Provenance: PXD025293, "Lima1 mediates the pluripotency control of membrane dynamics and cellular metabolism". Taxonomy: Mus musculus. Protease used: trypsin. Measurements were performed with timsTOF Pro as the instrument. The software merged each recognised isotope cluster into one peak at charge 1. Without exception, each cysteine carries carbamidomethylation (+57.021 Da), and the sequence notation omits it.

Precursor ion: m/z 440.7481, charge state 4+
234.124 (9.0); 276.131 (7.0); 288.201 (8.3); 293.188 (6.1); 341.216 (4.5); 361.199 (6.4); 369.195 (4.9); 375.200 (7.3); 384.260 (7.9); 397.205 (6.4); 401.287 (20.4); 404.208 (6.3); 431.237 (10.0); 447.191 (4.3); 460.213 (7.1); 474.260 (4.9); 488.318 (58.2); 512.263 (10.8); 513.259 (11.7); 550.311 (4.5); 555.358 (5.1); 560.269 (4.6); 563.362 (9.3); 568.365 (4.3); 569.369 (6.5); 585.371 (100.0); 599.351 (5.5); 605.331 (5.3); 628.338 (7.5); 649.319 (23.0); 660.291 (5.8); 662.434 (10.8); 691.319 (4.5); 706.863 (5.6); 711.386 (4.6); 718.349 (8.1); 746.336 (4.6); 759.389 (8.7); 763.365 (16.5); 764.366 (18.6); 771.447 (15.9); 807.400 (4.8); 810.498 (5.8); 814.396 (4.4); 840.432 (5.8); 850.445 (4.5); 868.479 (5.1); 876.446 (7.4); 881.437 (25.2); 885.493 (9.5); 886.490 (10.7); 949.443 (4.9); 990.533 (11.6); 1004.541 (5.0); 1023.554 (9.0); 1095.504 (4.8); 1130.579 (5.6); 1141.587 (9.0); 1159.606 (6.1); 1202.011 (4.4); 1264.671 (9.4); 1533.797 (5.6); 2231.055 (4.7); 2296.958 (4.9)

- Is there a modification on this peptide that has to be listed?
  Nope.

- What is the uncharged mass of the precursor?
  The value is 1758.963 Da, the product of (m/z − 1.00728) and 4.

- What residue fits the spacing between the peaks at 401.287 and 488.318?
  gap=87.031; residue=serine (S); residue mass=87.032

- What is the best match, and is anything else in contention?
  1. LINFIHHNWPSLLR 99%

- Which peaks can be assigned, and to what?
    288.201 y2
  293.188 y5++
  341.216 b3
  361.199 b6-NH3++
  375.200 internal-INF
  384.260 y3-NH3
  401.287 y3
  488.318 y4
  512.263 internal-NFIH
  585.371 y5
  628.338 y10-NH3++
  771.447 y6
  885.493 y7
  886.490 y7 iso1
  1004.541 y8-H2O
  1141.587 y9-H2O
  1159.606 y9
  1533.797 y12

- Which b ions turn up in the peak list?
  b3.

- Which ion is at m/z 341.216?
  The peak at m/z 341.216 is the ion b3, which here means the first 3 residues (LIN), charge 1+.

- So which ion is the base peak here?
  m/z 585.371 is labelled y5, which refers to the last 5 residues (PSLLR), charge 1+.

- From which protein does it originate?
  DNA topoisomerase 2-alpha (Top2a, Q01320), residues 552 to 565.